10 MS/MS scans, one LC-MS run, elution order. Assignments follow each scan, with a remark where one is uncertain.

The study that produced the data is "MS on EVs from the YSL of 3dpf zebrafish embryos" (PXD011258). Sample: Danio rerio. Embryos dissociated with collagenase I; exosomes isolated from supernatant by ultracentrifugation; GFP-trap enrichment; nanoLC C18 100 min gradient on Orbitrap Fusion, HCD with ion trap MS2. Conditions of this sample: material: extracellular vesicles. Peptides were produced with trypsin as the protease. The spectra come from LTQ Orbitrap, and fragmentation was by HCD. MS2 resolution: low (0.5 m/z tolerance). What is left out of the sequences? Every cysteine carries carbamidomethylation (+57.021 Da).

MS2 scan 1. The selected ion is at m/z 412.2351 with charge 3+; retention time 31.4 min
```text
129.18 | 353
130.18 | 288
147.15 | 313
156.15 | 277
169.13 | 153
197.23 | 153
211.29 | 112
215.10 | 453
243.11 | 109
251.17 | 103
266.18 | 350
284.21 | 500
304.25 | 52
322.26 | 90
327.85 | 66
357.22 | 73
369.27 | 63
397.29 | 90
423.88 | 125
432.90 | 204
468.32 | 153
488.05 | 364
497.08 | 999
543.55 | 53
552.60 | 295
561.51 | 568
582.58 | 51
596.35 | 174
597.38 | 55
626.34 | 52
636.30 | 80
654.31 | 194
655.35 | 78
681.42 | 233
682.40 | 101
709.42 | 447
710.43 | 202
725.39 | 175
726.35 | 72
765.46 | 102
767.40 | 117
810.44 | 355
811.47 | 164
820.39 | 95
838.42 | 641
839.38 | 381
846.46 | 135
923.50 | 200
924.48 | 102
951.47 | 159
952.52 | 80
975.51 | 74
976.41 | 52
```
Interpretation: (+42.01)-AEARPSIAIHK [probable]
Explained intensity: 55% | Species: Danio rerio | Order not shown by the fragments: A3-R4, P5-S6
Assigned peaks:
mz,ion
497.08,y9++
838.42,b8
561.51,y10++
284.21,y2
215.10,a2
839.38,b8 isotope
129.18,y1-H2O
266.18,y2-H2O
147.15,y1
654.31,b6
951.47,b9
468.32,y4
767.40,b7
243.11,b2
765.46,y7
820.39,b8-H2O
397.29,y3
636.30,b6-H2O
952.52,b9 isotope
655.35,b6 isotope
975.51,y9-NH3
327.85,b6++
626.34,a6
976.41,y9-NH3 isotope

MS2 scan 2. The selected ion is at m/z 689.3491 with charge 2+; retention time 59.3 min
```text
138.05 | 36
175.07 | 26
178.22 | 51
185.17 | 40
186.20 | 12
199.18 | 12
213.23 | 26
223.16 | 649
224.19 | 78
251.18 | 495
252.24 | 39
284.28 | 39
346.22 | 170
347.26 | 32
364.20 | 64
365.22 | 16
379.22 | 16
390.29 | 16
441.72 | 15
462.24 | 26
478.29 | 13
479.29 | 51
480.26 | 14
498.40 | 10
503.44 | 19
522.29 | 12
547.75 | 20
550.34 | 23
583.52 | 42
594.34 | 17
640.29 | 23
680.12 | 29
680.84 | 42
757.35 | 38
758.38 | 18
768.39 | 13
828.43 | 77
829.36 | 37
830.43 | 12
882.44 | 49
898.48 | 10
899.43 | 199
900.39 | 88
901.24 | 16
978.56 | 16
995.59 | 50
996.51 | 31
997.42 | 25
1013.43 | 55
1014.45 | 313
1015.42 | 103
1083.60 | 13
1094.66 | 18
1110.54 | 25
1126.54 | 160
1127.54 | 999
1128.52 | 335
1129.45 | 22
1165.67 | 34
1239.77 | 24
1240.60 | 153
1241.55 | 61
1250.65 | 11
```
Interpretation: HILN(+0.98)AAYNTGFR [secure]
Explained intensity: 78% | Species: Danio rerio | Order not shown by the fragments: G10-F11
Assigned peaks:
mz,ion
1127.54,y10
223.16,a2
251.18,b2
1128.52,y10 isotope
1014.45,y9
899.43,y8
346.22,b3-H2O
1240.60,y11
1015.42,y9 isotope
900.39,y8 isotope
828.43,y7
364.20,b3
1241.55,y11 isotope
479.29,b4
882.44,y8-NH3
757.35,y6
829.36,y7 isotope
175.07,y1
1110.54,y10-NH3
550.34,b5
758.38,y6 isotope
594.34,y5
365.22,b3 isotope
379.22,y3
898.48,b8

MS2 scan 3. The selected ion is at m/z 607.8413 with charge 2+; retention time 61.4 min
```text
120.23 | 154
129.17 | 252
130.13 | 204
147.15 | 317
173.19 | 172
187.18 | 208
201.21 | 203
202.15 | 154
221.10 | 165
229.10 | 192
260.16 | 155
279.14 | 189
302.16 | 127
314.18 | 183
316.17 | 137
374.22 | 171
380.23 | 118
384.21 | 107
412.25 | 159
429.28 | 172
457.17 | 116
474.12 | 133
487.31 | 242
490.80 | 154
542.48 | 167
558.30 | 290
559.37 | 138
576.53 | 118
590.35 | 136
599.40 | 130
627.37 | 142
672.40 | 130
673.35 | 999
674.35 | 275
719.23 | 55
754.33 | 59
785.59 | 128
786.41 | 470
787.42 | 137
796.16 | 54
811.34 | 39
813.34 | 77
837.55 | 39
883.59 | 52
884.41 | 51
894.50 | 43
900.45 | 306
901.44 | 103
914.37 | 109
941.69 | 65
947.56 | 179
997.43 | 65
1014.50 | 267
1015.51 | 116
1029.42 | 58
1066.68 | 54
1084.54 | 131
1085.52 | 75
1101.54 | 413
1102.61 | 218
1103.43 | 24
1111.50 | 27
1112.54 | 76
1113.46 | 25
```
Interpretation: ISNNLN(+0.98)ALNIK [probable]
Explained intensity: 57% | Species: Danio rerio | Order not shown by the fragments: none
Assigned peaks:
mz,ion
673.35,y6
786.41,y7
1101.54,y10
147.15,y1
900.45,y8
558.30,y5
674.35,y6 isotope
1014.50,y9
129.17,y1-H2O
487.31,y4
1102.61,y10 isotope
201.21,b2
173.19,a2
429.28,b4
374.22,y3
260.16,y2
559.37,y5 isotope
787.42,y7 isotope
1084.54,y10-NH3
1015.51,y9 isotope
901.44,y8 isotope
813.34,a8
1085.52,y10-NH3 isotope
997.43,y9-NH3
883.59,y8-NH3

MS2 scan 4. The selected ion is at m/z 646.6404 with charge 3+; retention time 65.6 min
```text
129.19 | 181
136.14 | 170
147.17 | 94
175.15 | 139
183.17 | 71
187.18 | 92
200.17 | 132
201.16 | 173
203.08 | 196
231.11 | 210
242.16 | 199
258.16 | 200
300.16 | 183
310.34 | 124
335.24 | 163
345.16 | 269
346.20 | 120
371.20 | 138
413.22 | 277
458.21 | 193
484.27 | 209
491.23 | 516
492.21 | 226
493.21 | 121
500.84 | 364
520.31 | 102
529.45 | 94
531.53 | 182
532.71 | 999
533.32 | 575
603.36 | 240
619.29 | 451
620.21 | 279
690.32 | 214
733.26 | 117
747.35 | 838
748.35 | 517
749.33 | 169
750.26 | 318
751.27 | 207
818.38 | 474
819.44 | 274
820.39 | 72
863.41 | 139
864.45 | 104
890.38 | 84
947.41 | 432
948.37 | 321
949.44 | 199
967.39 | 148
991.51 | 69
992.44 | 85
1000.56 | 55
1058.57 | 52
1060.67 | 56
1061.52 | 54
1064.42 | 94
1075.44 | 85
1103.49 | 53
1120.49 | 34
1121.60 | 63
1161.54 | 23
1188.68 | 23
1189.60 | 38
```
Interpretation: TQ(+0.98)NIYELQEAGAQGVCR [probable]
Explained intensity: 52% | Order not shown by the fragments: T1-Q2, Y5-E6, G14-V15
Assigned peaks:
mz,ion
747.35,y7
748.35,y7 isotope
491.23,y4
818.38,y8
619.29,y5
947.41,y9
948.37,y9 isotope
750.26,b6
819.44,y8 isotope
345.16,b3
603.36,b5-H2O
492.21,y4 isotope
690.32,y6
231.11,b2
203.08,a2
458.21,b4
136.14,imm Y
335.24,y2
863.41,b7
175.15,y1
310.34,y5++
733.26,b6-NH3
1075.44,y10
991.51,b8
1103.49,b9-NH3
1120.49,b9
1188.68,y11

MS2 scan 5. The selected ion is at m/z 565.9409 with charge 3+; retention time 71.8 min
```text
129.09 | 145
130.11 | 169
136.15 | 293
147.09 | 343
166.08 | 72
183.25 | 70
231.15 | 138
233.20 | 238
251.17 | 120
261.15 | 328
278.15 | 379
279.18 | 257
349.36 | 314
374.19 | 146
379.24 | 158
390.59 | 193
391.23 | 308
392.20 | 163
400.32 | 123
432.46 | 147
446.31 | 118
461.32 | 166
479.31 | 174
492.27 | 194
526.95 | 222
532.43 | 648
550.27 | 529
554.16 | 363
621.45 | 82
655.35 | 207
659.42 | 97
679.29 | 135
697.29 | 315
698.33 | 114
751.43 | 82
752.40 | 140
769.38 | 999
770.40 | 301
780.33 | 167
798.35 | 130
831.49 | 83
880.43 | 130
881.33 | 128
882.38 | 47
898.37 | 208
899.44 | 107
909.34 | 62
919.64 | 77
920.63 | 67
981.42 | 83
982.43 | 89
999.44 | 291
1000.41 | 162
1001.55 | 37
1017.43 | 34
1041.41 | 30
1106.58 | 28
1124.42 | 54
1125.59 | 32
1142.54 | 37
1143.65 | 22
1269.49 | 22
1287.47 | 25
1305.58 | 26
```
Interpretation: (+42.01)-VHLSAM(+15.99)TENTYLMK [favoured]
Assigned peaks:
mz,ion
769.38,y6
550.27,b5
278.15,y2
554.16,y4
147.09,y1
261.15,b2-H2O or y2-NH3
697.29,b6
349.36,b6++
391.23,y3
770.40,y6 isotope
136.15,imm Y
999.44,y8
898.37,y7
655.35,y5
390.59,b7-H2O++
479.31,b4
130.11,y1-NH3
780.33,b7-H2O
461.32,b4-H2O
1000.41,y8 isotope
374.19,b3-H2O or y3-NH3
129.09,y1-H2O
752.40,y6-NH3
679.29,b6-H2O
880.43,y7-H2O
798.35,b7
251.17,a2
698.33,b6 isotope
899.44,y7 isotope
982.43,y8-NH3
981.42,y8-H2O
751.43,y6-H2O
909.34,b8-H2O
1124.42,b10-H2O
1142.54,b10
1125.59,b10-H2O isotope
1041.41,b9
1305.58,b11
1143.65,b10 isotope

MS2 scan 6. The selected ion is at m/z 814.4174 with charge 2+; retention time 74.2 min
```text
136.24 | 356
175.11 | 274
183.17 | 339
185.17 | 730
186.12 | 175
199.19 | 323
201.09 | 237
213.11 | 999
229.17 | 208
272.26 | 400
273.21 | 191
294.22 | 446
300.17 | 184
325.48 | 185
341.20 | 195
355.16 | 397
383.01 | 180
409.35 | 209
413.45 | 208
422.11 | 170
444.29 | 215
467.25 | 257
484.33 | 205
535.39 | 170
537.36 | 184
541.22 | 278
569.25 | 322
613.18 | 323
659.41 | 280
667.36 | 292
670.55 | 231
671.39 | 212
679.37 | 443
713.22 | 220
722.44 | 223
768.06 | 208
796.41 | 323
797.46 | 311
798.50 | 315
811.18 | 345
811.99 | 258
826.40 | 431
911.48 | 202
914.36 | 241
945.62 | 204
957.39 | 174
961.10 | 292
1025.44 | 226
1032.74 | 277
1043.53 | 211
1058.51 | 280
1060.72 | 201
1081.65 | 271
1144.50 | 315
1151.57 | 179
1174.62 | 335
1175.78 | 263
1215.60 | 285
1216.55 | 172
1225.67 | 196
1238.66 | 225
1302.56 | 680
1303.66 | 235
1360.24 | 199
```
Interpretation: VLISATT(+27.99)ENTYLM(+15.99)K [favoured]; or VLISAT(+27.99)TENTYLM(+15.99)K [outside chance]
Assigned peaks, taking the likeliest candidate:
mz,ion
213.11,b2
185.17,a2
1302.56,y11
294.22,y2
136.24,imm Y
1144.50,y9
1215.60,y10
1058.51,b10
914.36,y7
1303.66,y11 isotope
1025.44,y8-H2O
1043.53,y8
484.33,b5
957.39,b9
1216.55,y10 isotope

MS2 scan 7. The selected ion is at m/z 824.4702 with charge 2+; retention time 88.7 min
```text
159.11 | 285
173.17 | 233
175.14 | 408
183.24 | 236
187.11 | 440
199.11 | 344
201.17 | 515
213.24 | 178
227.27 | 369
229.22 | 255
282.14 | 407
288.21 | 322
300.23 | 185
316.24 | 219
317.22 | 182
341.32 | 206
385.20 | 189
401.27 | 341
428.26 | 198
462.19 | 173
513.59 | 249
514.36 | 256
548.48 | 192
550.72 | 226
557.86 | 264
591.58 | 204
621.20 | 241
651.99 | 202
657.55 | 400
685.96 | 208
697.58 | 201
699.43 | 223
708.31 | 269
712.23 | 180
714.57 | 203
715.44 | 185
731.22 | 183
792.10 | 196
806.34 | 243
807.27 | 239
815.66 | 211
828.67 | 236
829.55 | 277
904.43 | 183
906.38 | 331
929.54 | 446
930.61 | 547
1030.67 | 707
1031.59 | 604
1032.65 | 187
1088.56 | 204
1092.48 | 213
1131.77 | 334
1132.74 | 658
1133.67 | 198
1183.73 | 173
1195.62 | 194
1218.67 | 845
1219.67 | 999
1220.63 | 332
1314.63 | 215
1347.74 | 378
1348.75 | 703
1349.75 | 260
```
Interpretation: ISVESTTTNTVLLIR with an M+1 precursor [secure]
Explained intensity: 31% | Species: Danio rerio | Order not shown by the fragments: I1-S2, T10-V11
Assigned peaks:
mz,ion
1218.67,y11
1030.67,y9
201.17,b2
929.54,y8
175.14,y1
282.14,b3-H2O
1347.74,y12
401.27,y3
1131.77,y10
288.21,y2
514.36,y4
183.24,b2-H2O
828.67,y7
173.17,a2
714.57,y6
300.23,b3

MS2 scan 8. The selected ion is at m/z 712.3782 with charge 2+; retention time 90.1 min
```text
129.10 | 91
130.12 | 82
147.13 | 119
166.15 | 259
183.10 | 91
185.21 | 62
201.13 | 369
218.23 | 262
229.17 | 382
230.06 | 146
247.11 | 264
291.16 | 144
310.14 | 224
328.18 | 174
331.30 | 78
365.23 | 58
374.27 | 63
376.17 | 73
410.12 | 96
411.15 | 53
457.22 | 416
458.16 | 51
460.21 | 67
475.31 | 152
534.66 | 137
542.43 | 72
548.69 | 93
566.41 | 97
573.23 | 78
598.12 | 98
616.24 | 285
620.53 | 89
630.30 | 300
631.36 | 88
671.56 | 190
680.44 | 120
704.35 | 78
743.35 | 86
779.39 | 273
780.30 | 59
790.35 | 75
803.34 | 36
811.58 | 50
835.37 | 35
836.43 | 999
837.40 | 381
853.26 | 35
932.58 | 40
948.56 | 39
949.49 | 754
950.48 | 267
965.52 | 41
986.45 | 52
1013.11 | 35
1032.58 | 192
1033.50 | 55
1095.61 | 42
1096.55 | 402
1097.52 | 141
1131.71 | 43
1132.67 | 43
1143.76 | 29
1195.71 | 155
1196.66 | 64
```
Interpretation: EVVM(+15.99)LGYGS(+27.99)LIAK [probable]
Explained intensity: 64% | Order not shown by the fragments: E1-V2, G8-L10
Assigned peaks:
mz,ion
836.43,y8
949.49,y9
457.22,b4-H2O
1096.55,y10
229.17,b2
837.40,y8 isotope
201.13,a2
616.24,y6
779.39,y7
950.48,y9 isotope
218.23,y2
310.14,b3-H2O
328.18,b3
1195.71,y11
475.31,b4 or y9++
1097.52,y10 isotope
147.13,y1
548.69,y10++
129.10,y1-H2O
331.30,y3
790.35,b7-H2O
542.43,y5-NH3
1196.66,y11 isotope
780.30,y7 isotope
932.58,y9-NH3

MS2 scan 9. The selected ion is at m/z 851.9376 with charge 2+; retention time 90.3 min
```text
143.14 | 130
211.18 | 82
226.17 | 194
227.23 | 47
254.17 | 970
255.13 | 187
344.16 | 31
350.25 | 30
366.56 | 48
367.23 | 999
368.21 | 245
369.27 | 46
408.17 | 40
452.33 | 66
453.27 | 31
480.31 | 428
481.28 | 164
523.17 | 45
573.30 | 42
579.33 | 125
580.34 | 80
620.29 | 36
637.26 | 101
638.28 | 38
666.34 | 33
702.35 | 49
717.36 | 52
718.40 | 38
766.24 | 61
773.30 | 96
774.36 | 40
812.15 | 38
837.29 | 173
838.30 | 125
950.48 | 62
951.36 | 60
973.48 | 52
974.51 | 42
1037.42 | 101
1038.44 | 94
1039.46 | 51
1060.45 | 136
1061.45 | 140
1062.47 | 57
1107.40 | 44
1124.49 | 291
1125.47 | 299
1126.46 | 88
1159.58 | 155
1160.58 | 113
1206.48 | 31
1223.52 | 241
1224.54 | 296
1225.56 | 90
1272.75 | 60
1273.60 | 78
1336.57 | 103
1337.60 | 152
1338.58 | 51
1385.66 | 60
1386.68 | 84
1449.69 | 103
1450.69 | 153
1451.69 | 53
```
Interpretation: (+26.02)-VQLIVSSIAENDNM(+15.99)K [probable]
Explained intensity: 57% | Order not shown by the fragments: V1-Q2, N13-K15
Assigned peaks:
mz,ion
367.23,b3
254.17,b2
480.31,b4
1124.49,y10
368.21,b3 isotope
1223.52,y11
226.17,a2
837.29,y7
481.28,b4 isotope
579.33,b5
1336.57,y12
1449.69,y13
637.26,y5
1037.42,y9
452.33,a4
950.48,y8
766.24,y6
523.17,y4
1107.40,y10-NH3
408.17,y3
638.28,y5 isotope
620.29,y5-NH3
666.34,b6
1206.48,y11-NH3
350.25,b3-NH3

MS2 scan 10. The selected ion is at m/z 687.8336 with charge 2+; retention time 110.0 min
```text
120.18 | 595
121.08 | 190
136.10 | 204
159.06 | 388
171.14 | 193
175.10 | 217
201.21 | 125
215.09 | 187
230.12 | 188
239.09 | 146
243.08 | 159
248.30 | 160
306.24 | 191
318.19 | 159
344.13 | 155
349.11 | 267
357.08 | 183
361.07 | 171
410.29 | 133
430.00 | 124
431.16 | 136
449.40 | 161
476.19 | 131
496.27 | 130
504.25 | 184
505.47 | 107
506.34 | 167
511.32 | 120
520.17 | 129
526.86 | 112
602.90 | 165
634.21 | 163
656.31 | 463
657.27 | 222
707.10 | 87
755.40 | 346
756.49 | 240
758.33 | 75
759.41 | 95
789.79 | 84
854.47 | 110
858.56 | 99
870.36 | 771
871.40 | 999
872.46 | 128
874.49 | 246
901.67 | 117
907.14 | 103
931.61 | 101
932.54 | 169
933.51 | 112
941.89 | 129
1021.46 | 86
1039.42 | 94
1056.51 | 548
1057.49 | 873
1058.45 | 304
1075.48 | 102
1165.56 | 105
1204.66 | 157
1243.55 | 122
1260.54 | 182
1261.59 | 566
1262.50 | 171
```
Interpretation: LGFWDVCFTTK with an M+1 precursor [secure]
Explained intensity: 37% | Species: Danio rerio | Order not shown by the fragments: T10-K11
Assigned peaks:
mz,ion
870.36,y7
120.18,imm F
1056.51,y8
656.31,y5
159.06,imm W
755.40,y6
349.11,y3
657.27,y5 isotope
171.14,b2
230.12,y2-H2O
504.25,b4
1260.54,y10
248.30,y2
318.19,b3
476.19,a4
496.27,y4
1243.55,y10-NH3
1039.42,y8-NH3